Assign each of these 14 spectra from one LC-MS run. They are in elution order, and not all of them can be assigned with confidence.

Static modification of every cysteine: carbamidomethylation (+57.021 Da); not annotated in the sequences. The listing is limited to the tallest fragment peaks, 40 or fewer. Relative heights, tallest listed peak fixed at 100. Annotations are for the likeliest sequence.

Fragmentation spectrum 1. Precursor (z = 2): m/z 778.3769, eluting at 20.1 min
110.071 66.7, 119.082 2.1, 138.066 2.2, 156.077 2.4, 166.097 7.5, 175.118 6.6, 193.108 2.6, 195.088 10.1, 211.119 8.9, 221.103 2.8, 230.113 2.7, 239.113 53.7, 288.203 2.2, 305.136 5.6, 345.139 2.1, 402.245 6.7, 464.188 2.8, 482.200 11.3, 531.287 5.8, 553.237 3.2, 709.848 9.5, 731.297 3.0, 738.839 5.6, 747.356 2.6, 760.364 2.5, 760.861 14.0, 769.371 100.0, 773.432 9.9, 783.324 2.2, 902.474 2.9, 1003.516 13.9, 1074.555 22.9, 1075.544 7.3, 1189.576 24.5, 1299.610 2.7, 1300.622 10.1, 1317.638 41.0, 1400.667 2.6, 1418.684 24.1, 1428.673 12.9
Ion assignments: y(1) +R at 175.118; y(2) +L at 288.203; y(3) +N at 402.245; y(4) +E at 531.287; y(5) +K[GG] at 773.432; y(6) +E at 902.474; y(7) +T at 1003.516; y(8) +A at 1074.555; y(9) +D at 1189.576; y(10) +Q at 1317.638; y(11) +T at 1418.684; y(11)++ at 709.848; b(2) +HT at 239.113; b(4) +QD at 482.200; b(5) +A at 553.237; b(7) +TE at 783.324; y(10)-H2O at 1299.610; y(10)-NH3 at 1300.622; y(11)-H2O at 1400.667; b(2)-H2O at 221.103; b(4)-H2O at 464.188; a(2) at 211.119; parent-H2O++ at 769.371; internal-TQ at 230.113; internal-TQD at 345.139; imm H at 110.071
Likeliest peptide: HTQDATEK[GG]ENLR 99%

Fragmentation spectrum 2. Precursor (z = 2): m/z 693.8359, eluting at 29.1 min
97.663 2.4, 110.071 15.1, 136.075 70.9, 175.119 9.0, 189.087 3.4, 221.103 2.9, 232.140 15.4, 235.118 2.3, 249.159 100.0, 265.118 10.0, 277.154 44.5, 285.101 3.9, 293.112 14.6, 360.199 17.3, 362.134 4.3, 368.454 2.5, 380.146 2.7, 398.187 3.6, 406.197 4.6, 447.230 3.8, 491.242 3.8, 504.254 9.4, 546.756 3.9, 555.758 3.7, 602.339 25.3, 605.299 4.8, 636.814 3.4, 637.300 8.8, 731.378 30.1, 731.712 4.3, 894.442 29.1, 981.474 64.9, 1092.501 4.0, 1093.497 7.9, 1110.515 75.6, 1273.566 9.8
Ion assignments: y(1) +R at 175.119; y(2) +G at 232.140; y(3) +Q at 360.199; y(4) +K[GG] at 602.339; y(5) +E at 731.378; y(6) +Y at 894.442; y(7) +S at 981.474; y(7)++ at 491.242; y(8) +E at 1110.515; y(8)++ at 555.758; b(2) +LY at 277.154; b(3) +E at 406.197; y(8)-H2O at 1092.501; y(8)-NH3 at 1093.497; y(8)-H2O++ at 546.756; a(2) at 249.159; internal-YE-CO at 265.118; internal-YE at 293.112; internal-YES-H2O at 362.134; internal-YES at 380.146; imm Y at 136.075
Likeliest peptide: LYESYEK[GG]QGR 99%

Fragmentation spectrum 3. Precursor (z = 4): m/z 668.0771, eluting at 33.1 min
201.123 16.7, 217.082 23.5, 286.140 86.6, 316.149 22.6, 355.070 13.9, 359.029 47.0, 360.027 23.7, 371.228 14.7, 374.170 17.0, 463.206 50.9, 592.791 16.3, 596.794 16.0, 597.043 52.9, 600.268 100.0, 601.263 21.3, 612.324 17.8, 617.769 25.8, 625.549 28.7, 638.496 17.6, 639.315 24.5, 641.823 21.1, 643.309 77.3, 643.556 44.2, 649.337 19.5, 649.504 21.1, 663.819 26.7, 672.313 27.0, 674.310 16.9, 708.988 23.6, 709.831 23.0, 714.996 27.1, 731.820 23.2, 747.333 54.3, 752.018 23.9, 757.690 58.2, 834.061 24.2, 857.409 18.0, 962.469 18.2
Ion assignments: y(3) +CQR at 463.206; y(4) +H at 600.268; y(5) +F at 747.333; y(5)++ at 374.170; y(10)++ at 617.769; y(11)++ +I at 674.310; y(12)++ +A at 709.831; y(18)+++ at 757.690; y(19)++++ +I at 596.794; y(20)++++ +D at 625.549; y(21)+++ +A at 857.409; y(21)++++ at 643.309; b(3) +VAD at 286.140; parent-NH3++++ at 663.819; internal-ES at 217.082; y(21)++++ M+1 at 643.556
Likeliest peptide: VADIK[GG]ESKEHAITNSGQFHCQR 45% / VADIKESK[GG]EHAITNSGQFHCQR 45%

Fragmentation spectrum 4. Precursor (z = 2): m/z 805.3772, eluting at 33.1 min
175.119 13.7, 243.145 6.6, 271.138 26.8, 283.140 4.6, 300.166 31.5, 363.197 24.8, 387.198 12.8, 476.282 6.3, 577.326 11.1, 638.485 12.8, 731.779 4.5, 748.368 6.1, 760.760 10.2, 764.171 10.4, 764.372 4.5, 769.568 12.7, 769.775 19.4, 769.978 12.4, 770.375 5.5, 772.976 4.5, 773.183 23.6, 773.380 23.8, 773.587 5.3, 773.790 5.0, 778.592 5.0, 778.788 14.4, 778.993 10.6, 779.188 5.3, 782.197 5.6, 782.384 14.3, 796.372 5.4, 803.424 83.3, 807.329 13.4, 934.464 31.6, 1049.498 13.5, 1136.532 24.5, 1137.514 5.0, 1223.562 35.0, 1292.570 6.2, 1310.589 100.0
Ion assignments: y(1) +R at 175.119; y(3) +TS at 363.197; y(4) +I at 476.282; y(5) +T at 577.326; y(7) +PE at 803.424; y(8) +M at 934.464; y(9) +D at 1049.498; y(10) +S at 1136.532; y(11) +S at 1223.562; y(12) +S at 1310.589; b(2) +GK[GG] at 300.166; b(3) +S at 387.198; b(7) at 807.329; y(12)-H2O at 1292.570; b(2)-NH3 at 283.140; parent-H2O++ at 796.372
Likeliest peptide: GK[GG]SSSDMPETITSR 99%

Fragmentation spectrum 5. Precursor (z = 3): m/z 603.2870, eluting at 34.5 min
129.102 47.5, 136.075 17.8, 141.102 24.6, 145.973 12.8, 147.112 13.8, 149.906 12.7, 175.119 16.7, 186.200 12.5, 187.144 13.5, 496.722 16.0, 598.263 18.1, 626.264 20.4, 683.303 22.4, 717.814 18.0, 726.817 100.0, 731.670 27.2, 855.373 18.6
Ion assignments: y(1) +R at 175.119; y(4) +YCQ at 626.264; y(6) +QT at 855.373; y(7)++ +H at 496.722; y(10)++ +PFE at 683.303; y(11)++ +S at 726.817; y(11)-H2O++ at 717.814; imm Y at 136.075
Likeliest peptide: K[GG]ISPFEHQTYCQR 98%

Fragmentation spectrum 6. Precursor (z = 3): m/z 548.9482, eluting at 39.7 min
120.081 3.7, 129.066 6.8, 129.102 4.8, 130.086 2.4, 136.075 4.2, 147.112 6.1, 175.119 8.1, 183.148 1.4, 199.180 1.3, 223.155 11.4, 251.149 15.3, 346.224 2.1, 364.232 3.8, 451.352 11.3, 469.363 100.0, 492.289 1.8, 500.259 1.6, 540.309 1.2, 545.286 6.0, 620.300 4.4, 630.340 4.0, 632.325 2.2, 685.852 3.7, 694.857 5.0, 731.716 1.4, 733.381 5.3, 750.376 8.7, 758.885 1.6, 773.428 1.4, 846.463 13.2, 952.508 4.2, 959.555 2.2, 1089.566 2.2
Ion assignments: y(1) +K at 147.112; y(7) at 952.508; y(8) +H at 1089.566; y(8)++ at 545.286; y(10)++ +AV at 630.340; y(11)++ +E at 694.857; y(12)++ +Q at 758.885; b(2) +GA at 129.066; y(1)-H2O at 129.102; y(1)-NH3 at 130.086; y(11)-H2O++ at 685.852; y(12)-NH3++ at 750.376; imm Y at 136.075
Likeliest peptide: GAQEAVHSAK[GG]EYIK 90%
Apparently also in the isolation window: HLIIGVSSDR/2 at m/z 548.81, with y(1) at 175.119; b(2) at 251.149; b(3) at 364.232; y(6) at 620.300; y(7) at 733.381; y(8) at 846.463; y(9) at 959.555

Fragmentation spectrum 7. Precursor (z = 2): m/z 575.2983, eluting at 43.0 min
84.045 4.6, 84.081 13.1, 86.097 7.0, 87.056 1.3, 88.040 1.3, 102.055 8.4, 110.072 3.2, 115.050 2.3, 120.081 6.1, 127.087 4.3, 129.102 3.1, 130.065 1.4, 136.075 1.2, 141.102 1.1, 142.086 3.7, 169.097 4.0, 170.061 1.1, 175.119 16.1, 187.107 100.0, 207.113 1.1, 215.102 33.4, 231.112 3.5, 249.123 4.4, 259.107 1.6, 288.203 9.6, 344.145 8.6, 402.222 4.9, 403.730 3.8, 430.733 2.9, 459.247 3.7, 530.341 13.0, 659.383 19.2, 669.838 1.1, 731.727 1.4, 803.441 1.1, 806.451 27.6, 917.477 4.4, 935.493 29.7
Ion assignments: y(1) +R at 175.119; y(2) +I at 288.203; y(3) +K[GG] at 530.341; y(4) +E at 659.383; y(5) +F at 806.451; y(5)++ at 403.730; y(6) +E at 935.493; b(2) +DV at 215.102; b(3) +E at 344.145; y(6)-H2O at 917.477; y(6)-H2O++ at 459.247; a(1) at 88.040; a(2) at 187.107; imm E-H2O at 84.045; imm L/I at 86.097; imm E at 102.055; imm F at 120.081
Likeliest peptide: DVEFEK[GG]IR 99%

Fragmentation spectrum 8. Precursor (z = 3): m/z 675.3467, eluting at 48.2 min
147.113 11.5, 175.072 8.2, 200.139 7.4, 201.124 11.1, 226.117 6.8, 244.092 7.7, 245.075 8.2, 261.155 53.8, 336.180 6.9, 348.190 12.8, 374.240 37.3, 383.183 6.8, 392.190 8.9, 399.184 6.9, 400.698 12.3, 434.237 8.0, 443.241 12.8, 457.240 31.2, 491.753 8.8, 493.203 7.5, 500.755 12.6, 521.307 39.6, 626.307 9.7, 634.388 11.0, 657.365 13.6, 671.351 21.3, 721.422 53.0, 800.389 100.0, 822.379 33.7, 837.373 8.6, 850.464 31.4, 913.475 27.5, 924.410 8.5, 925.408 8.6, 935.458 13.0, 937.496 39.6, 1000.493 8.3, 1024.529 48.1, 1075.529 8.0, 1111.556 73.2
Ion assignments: y(1) +K at 147.113; y(2) +N at 261.155; y(3) +I at 374.240; y(4) +F at 521.307; y(5) +L at 634.388; y(6) +S at 721.422; y(7) +E at 850.464; y(8) +S at 937.496; y(9) +S at 1024.529; y(10) +S at 1111.556; b(5) at 671.351; b(5)++ at 336.180; b(6) +E at 800.389; b(6)++ at 400.698; b(7) +L at 913.475; b(7)++ at 457.240; b(8) +S at 1000.493; b(8)++ at 500.755; b(6)-NH3++ at 392.190; b(8)-H2O++ at 491.753; internal-SS at 175.072; internal-LS at 201.124; internal-QD at 244.092; internal-DE at 245.075; internal-SLF at 348.190
Likeliest peptide: KK[GG]GQDELSSSESLFINK 65% / K[GG]KGQDELSSSESLFINK 35%

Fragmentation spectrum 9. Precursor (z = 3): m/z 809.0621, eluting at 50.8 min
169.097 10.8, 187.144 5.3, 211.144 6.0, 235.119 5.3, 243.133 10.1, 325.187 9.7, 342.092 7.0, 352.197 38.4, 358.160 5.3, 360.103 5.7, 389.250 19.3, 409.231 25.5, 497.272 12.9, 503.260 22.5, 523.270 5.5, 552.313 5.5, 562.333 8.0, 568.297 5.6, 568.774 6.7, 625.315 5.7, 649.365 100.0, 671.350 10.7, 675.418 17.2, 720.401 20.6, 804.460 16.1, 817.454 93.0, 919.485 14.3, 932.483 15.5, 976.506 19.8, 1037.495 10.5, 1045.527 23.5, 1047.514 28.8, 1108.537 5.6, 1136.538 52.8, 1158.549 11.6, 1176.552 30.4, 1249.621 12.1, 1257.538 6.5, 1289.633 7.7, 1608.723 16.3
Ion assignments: y(2) +K[GG]K at 389.250; y(3) +Y at 552.313; y(4) +P at 649.365; y(4)++ at 325.187; y(5) +A at 720.401; y(6) +P at 817.454; y(6)++ at 409.231; y(7) +D at 932.483; y(8) +D at 1047.514; y(9) +E at 1176.552; y(10) +I at 1289.633; y(17)++ at 1037.495; b(3) +TLH at 352.197; b(5) +PL at 562.333; b(6) +L at 675.418; b(7) +E at 804.460; b(8) +D at 919.485; b(9) +G at 976.506; b(10) +C at 1136.538; b(10)++ at 568.774; b(11) +I at 1249.621; b(11)++ at 625.315; b(14) +EDD at 1608.723; y(9)-H2O at 1158.549; a(2) at 187.144; a(10) at 1108.537; internal-PA at 169.097; internal-PL at 211.144; internal-HP at 235.119; internal-LE at 243.133; internal-EDD-H2O at 342.092; internal-LED at 358.160; internal-EDD at 360.103; internal-PYK[GG] at 503.260; internal-PLLED at 568.297; internal-PAPYK[GG] at 671.350
Likeliest peptide: TLHPLLEDGCIEDDPAPYK[GG]K 99%

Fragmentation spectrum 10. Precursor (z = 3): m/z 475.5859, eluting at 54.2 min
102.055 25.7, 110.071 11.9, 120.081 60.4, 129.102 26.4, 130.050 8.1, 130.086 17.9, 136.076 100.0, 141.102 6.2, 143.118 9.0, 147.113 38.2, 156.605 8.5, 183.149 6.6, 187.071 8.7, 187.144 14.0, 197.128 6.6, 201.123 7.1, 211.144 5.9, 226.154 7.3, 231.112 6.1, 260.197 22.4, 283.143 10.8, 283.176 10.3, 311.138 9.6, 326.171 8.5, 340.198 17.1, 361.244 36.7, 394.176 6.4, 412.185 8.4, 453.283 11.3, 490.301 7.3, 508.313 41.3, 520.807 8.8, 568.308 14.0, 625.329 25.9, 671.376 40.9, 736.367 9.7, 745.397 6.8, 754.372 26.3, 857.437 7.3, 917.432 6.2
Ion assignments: y(1) +K at 147.113; y(2) +L at 260.197; y(3) +T at 361.244; y(4) +F at 508.313; y(5) +Y at 671.376; y(7) +GE at 857.437; b(2) +K[GG]P at 340.198; b(3) +L at 453.283; b(4) +D at 568.308; b(5) +G at 625.329; b(6) +E at 754.372; b(7) +Y at 917.432; y(1)-H2O at 129.102; y(1)-NH3 at 130.086; y(4)-H2O at 490.301; b(6)-H2O at 736.367; internal-PL-CO at 183.149; internal-GE at 187.071; internal-PL at 211.144; internal-YF-CO at 283.143; internal-YF at 311.138; internal-PLD at 326.171; internal-YFT-H2O at 394.176; internal-YFT at 412.185; imm E at 102.055; imm F at 120.081; imm Y at 136.076
Likeliest peptide: K[GG]PLDGEYFTLK 99%

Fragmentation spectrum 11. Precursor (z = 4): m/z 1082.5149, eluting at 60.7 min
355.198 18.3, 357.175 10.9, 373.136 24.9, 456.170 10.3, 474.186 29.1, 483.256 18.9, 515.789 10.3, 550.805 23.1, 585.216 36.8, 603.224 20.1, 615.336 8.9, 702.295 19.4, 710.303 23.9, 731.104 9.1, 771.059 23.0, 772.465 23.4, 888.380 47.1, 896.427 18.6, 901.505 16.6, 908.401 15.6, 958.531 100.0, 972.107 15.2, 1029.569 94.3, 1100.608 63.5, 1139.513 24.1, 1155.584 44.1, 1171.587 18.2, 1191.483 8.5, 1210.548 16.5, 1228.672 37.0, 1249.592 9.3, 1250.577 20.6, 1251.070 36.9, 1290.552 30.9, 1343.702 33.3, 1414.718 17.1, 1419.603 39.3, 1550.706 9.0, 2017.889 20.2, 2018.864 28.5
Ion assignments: y(6) at 772.465; y(7) +E at 901.505; y(8) +G at 958.531; y(9) +A at 1029.569; y(10) +A at 1100.608; y(10)++ at 550.805; y(12) +GA at 1228.672; y(13) +D at 1343.702; y(14) +A at 1414.718; y(22)++ at 1155.584; b(3) +[Acetyl]-SQD at 373.136; b(4) +T at 474.186; b(5) +E at 603.224; b(6) +V at 702.295; b(10) at 1191.483; b(11) +V at 1290.552; b(12) +E at 1419.603; b(12)++ at 710.303; b(15)++ +LNE at 888.380; b(17) +LE at 2017.889; b(21)++ at 1250.577; b(4)-H2O at 456.170; b(5)-H2O at 585.216; internal-PEK at 355.198; internal-ELN at 357.175; internal-PEKQ at 483.256; b(21)++ M+1 at 1251.070
Likeliest peptide: [Acetyl]-SQDTEVDMKDVELNELEPEKQPMNAADGAAAGEK[GG]NGLVK 90%

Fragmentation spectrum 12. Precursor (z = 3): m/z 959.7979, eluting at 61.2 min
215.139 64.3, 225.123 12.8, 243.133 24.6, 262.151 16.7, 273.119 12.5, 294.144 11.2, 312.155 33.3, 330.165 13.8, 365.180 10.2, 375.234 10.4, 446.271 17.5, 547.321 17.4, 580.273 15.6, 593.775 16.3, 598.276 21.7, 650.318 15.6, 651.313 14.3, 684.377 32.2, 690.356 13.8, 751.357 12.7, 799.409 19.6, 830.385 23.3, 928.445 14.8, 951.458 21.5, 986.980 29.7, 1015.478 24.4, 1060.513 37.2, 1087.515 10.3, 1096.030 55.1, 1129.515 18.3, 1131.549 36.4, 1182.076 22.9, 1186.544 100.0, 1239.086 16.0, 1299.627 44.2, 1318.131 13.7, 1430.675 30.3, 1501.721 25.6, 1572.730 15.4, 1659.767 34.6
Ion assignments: y(2) +SR at 262.151; y(3) +L at 375.234; y(4) +A at 446.271; y(5) +T at 547.321; y(6) +H at 684.377; y(7) +D at 799.409; y(8) +E at 928.445; y(9) +S at 1015.478; y(10) +N at 1129.515; y(11) +G at 1186.544; y(11)++ at 593.775; y(12) +L at 1299.627; y(12)++ at 650.318; y(13) +M at 1430.675; y(14) +A at 1501.721; y(14)++ at 751.357; y(15) +A at 1572.730; y(16) +S at 1659.767; y(16)++ at 830.385; y(17)++ +K[GG] at 951.458; y(18)++ +A at 986.980; y(19)++ +F at 1060.513; y(20)++ +A at 1096.030; y(21)++ +A at 1131.549; y(22)++ +T at 1182.076; y(23)++ +N at 1239.086; y(25)++ +SA at 1318.131; b(2) +EL at 243.133; b(3) +S at 330.165; y(20)-NH3++ at 1087.515; b(2)-H2O at 225.123; b(3)-H2O at 312.155; b(6)-H2O at 598.276; a(2) at 215.139; internal-SAN at 273.119
Likeliest peptide: ELSANTAAFAK[GG]SAAMLGNSEDHTALSR 99%

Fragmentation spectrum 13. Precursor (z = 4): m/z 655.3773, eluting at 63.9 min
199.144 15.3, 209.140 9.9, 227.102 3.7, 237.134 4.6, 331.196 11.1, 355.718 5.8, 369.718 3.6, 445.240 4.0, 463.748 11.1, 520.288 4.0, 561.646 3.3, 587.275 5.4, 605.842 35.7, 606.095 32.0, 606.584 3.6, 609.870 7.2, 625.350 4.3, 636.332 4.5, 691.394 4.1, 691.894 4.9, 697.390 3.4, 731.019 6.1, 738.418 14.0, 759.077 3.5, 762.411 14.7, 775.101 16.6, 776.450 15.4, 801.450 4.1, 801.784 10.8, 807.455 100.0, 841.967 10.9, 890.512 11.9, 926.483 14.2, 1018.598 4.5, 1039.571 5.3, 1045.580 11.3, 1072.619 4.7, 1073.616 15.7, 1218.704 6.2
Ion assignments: y(3) +PSK at 331.196; y(4) +N at 445.240; y(7) +FGL at 762.411; y(8) +K at 890.512; y(9) +K at 1018.598; y(11) +SI at 1218.704; y(11)++ at 609.870; y(12)++ +Y at 691.394; y(14)++ +GI at 776.450; y(15)++ +M at 841.967; y(15)+++ at 561.646; y(21)+++ at 775.101; y(22)+++ +P at 807.455; y(22)++++ at 605.842; b(2) +VV at 199.144; y(22)++++ M+1 at 606.095; y(12)++ M+1 at 691.894
Likeliest peptide: VVPGNRVTIMGIYSIKKFGLNPSK 90%

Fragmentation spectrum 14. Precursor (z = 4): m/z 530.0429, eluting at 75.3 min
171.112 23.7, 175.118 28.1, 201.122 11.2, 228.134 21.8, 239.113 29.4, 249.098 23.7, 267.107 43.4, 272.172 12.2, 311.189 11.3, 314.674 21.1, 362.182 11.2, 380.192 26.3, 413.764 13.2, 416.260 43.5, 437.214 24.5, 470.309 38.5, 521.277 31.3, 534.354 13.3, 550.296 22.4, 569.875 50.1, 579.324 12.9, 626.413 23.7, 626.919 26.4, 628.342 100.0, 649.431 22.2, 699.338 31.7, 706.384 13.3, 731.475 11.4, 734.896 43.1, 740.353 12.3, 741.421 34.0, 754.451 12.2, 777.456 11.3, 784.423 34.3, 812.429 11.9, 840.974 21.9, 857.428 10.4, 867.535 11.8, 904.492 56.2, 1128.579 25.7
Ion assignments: y(1) +R at 175.118; y(3) +LQ at 416.260; y(5) +PD at 628.342; y(5)++ at 314.674; y(6) +L at 741.421; y(7) +Y at 904.492; y(8)++ +H at 521.277; y(9) +S at 1128.579; y(13)++ at 734.896; y(14)++ +V at 784.423; y(15)++ +L at 840.974; b(2) +AV at 171.112; b(4) +EH at 437.214; b(5) +L at 550.296; b(7) +VG at 706.384; internal-LS at 201.122; internal-GGL at 228.134; internal-EH-CO at 239.113; internal-EH-H2O at 249.098; internal-EH at 267.107; internal-EHL-H2O at 362.182; internal-EHL at 380.192
Likeliest peptide: AVEHLVGGLLSHYLPDLQR 99%

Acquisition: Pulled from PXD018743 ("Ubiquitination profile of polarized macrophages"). Source organism: Mus musculus. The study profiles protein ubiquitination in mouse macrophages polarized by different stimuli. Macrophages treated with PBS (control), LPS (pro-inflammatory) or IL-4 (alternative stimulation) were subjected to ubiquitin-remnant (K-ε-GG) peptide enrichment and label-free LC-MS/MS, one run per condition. Sample details: material: macrophages; treatment: interleukin-4; extract: K-ε-GG ubiquitin remnant peptide enrichment. The enzyme used for digestion was trypsin. Run on Q Exactive, fragmented with HCD.